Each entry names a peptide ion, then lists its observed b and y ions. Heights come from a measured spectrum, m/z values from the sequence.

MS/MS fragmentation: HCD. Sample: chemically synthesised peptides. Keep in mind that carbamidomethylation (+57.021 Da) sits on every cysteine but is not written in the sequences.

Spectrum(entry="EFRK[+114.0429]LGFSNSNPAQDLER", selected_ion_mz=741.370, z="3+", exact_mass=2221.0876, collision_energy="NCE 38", mass=np.array([175.119, 304.162, 414.714, 417.246, 433.219, 515.252, 532.273, 540.285, 660.331, 675.357, 731.368, 788.441, 828.421, 845.463, 942.464, 992.531, 1029.496, 1079.563, 1143.539, 1193.606, 1230.571, 1280.638, 1377.639, 1394.681]), int=np.array([22.0, 5.0, 11.0, 29.0, 8.0, 3.0, 13.0, 3.0, 29.0, 4.0, 34.0, 6.0, 100.0, 6.0, 11.0, 5.0, 9.0, 3.0, 3.0, 3.0, 3.0, 2.0, 2.0, 3.0]), ion=["y1", "y2", "y7²⁺", "y3", "b3", "y9²⁺", "y4", "b8²⁺", "y5", "b4", "y6", "b5", "y7", "b6", "y8", "b7", "y9", "b8", "y10", "b9", "y11", "b10", "y12", "b11"])

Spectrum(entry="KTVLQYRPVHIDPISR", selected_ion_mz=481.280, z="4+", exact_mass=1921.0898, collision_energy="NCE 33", mass=np.array([175.119, 230.150, 236.648, 262.151, 375.235, 408.240, 419.233, 472.288, 484.277, 493.793, 494.272, 517.293, 531.967, 543.327, 564.990, 587.315, 595.344, 598.672, 611.856, 676.875, 700.399, 725.912, 740.905, 774.438, 797.447]), int=np.array([11.0, 1.0, 20.0, 5.0, 5.0, 3.0, 3.0, 100.0, 11.0, 1.0, 1.0, 2.0, 10.0, 10.0, 8.0, 19.0, 2.0, 13.0, 18.0, 6.0, 6.0, 2.0, 9.0, 1.0, 18.0]), ion=["y1", "b2", "y4²⁺", "y2", "y3", "b10³⁺", "y7²⁺", "y4", "b12³⁺", "b8²⁺", "y12³⁺", "y9²⁺", "y13³⁺", "b9²⁺", "y14³⁺", "y5", "y10²⁺", "y15³⁺", "b10²⁺", "y11²⁺", "y6", "b12²⁺", "y12²⁺", "b13²⁺", "y13²⁺"])

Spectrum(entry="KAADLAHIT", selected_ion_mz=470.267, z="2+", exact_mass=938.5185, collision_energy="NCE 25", mass=np.array([120.066, 233.150, 354.195, 370.208, 386.203, 410.737, 554.330, 570.325, 707.383, 740.394, 811.431]), int=np.array([7.1, 21.4, 100.0, 14.3, 7.1, 50.0, 7.1, 14.3, 64.3, 28.6, 35.7]), ion=["y1", "y2", "b7²⁺", "y3", "b4", "b8²⁺", "y5", "b6", "b7", "y7", "y8"])

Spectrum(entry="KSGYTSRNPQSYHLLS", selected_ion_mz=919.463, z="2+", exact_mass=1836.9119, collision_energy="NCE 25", mass=np.array([110.071, 469.277, 632.340, 685.328, 719.372, 753.858, 780.400, 810.400, 811.900, 855.416, 866.942, 894.443, 944.484, 1058.526, 1119.554, 1206.586, 1369.650]), int=np.array([2.0, 9.0, 2.0, 2.0, 2.0, 43.0, 2.0, 85.0, 4.0, 9.0, 100.0, 5.0, 4.0, 1.0, 3.0, 1.0, 2.0]), ion=["immonium H", "y4", "y5", "b12²⁺", "y6", "b13²⁺", "b7", "b14²⁺", "y14²⁺", "y15²⁺", "b15²⁺", "b8", "y8", "y9", "b10", "b11", "b12"])

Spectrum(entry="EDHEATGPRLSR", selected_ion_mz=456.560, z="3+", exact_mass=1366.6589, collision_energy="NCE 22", mass=np.array([245.077, 343.209, 382.136, 393.733, 429.251, 493.773, 511.178, 562.302, 619.815]), int=np.array([5.0, 10.0, 15.0, 10.0, 60.0, 100.0, 5.0, 40.0, 5.0]), ion=["b2", "y6²⁺", "b3", "y7²⁺", "y8²⁺", "y9²⁺", "b4", "y10²⁺", "y11²⁺"])

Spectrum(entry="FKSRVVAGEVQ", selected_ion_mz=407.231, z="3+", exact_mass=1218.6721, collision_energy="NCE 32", mass=np.array([147.076, 246.145, 260.156, 276.171, 309.690, 359.224, 394.742, 423.253, 487.775, 519.304, 537.309, 618.372, 717.441, 788.478, 845.499, 974.542]), int=np.array([100.0, 4.5, 1.5, 4.5, 3.0, 7.6, 6.1, 15.1, 22.7, 7.6, 3.0, 6.1, 12.1, 7.6, 28.8, 56.1]), ion=["y1", "y2", "b4²⁺", "b2", "b5²⁺", "b6²⁺", "b7²⁺", "b8²⁺", "b9²⁺", "b4", "b10²⁺", "b5", "b6", "b7", "b8", "b9"])

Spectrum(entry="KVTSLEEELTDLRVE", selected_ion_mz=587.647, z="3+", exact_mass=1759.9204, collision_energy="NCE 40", mass=np.array([148.060, 228.171, 247.129, 329.218, 403.230, 416.250, 516.314, 529.334, 631.341, 658.377, 732.389, 787.420, 845.473, 916.462, 974.515, 1029.546, 1103.558]), int=np.array([7.0, 4.0, 5.0, 5.0, 12.0, 4.0, 100.0, 11.0, 38.0, 13.0, 53.0, 14.0, 15.0, 17.0, 4.0, 1.0, 1.0]), ion=["y1", "b2", "y2", "b3", "y3", "b4", "y4", "b5", "y5", "b6", "y6", "b7", "y7", "b8", "y8", "b9", "y9"])

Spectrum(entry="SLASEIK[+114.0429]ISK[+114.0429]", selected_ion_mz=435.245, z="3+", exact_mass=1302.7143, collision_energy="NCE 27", mass=np.array([131.081, 201.123, 261.156, 272.160, 348.188, 352.208, 359.193, 408.751, 461.272, 473.272, 488.235, 516.788, 522.290, 552.306, 601.319, 703.410, 816.494, 843.457, 945.536, 1032.568]), int=np.array([7.0, 76.0, 51.0, 13.0, 100.0, 4.0, 3.0, 4.0, 47.0, 3.0, 9.0, 9.0, 1.0, 9.0, 8.0, 45.0, 24.0, 15.0, 8.0, 2.0]), ion=["y1²⁺", "b2", "y1", "b3", "y2", "y4²⁺", "b4", "y5²⁺", "y3", "y6²⁺", "b5", "y7²⁺", "b9²⁺", "y8²⁺", "b6", "y4", "y5", "b7", "y6", "y7"])

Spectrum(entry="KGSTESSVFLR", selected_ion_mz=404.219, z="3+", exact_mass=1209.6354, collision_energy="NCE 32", mass=np.array([175.119, 186.124, 218.139, 267.674, 273.156, 288.203, 374.203, 435.271, 503.246, 534.340, 590.278, 621.372, 677.310, 708.404, 776.378]), int=np.array([42.0, 2.0, 3.0, 1.0, 3.0, 27.0, 10.0, 100.0, 10.0, 26.0, 5.0, 16.0, 13.0, 9.0, 2.0]), ion=["y1", "b2", "y3²⁺", "y4²⁺", "b3", "y2", "b4", "y3", "b5", "y4", "b6", "y5", "b7", "y6", "b8"])

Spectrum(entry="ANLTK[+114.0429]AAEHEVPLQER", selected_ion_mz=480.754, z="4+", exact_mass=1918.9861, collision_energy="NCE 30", mass=np.array([175.119, 186.087, 299.171, 304.162, 321.682, 400.219, 432.220, 459.237, 504.267, 525.770, 541.281, 545.304, 568.788, 590.291, 604.307, 639.826, 642.357, 688.352, 741.425, 760.894, 811.418, 870.468, 1007.527]), int=np.array([21.0, 43.0, 9.0, 29.0, 25.0, 6.0, 100.0, 2.0, 11.0, 4.0, 6.0, 23.0, 3.0, 32.0, 7.0, 46.0, 69.0, 3.0, 11.0, 5.0, 10.0, 10.0, 2.0]), ion=["y1", "b2", "b3", "y2", "y5²⁺", "b4", "y3", "b12³⁺", "y8²⁺", "b9²⁺", "y13³⁺", "y4", "y9²⁺", "b10²⁺", "y10²⁺", "y11²⁺", "y5", "b12²⁺", "y6", "y12²⁺", "y13²⁺", "y7", "y8"])

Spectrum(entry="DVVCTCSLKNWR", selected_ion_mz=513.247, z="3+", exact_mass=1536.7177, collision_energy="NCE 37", mass=np.array([175.119, 215.103, 302.172, 314.171, 361.198, 402.230, 475.241, 482.245, 532.769, 603.336, 612.784, 662.318, 716.420, 803.452, 963.483, 1064.531, 1224.561]), int=np.array([80.0, 79.0, 3.0, 4.0, 27.0, 9.0, 64.0, 47.0, 48.0, 68.0, 100.0, 20.0, 40.0, 94.0, 86.0, 72.0, 9.0]), ion=["y1", "b2", "y4²⁺", "b3", "y2", "y6²⁺", "y3", "y7²⁺", "y8²⁺", "y4", "y9²⁺", "y10²⁺", "y5", "y6", "y7", "y8", "y9"])

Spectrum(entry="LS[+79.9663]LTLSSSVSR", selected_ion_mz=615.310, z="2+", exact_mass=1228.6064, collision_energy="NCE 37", mass=np.array([175.119, 262.151, 281.090, 361.219, 448.251, 535.283, 622.315, 735.400, 836.447, 949.531]), int=np.array([22.0, 4.0, 6.0, 6.0, 6.0, 26.0, 100.0, 60.0, 67.0, 13.0]), ion=["y1", "y2", "b2", "y3", "y4", "y5", "y6", "y7", "y8", "y9"])

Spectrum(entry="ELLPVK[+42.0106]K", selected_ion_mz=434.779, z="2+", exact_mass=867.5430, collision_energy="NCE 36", mass=np.array([147.113, 243.134, 257.173, 317.218, 416.287, 513.340, 626.424]), int=np.array([5.0, 27.0, 34.0, 100.0, 24.0, 85.0, 12.0]), ion=["y1", "b2", "y4²⁺", "y2", "y3", "y4", "y5"])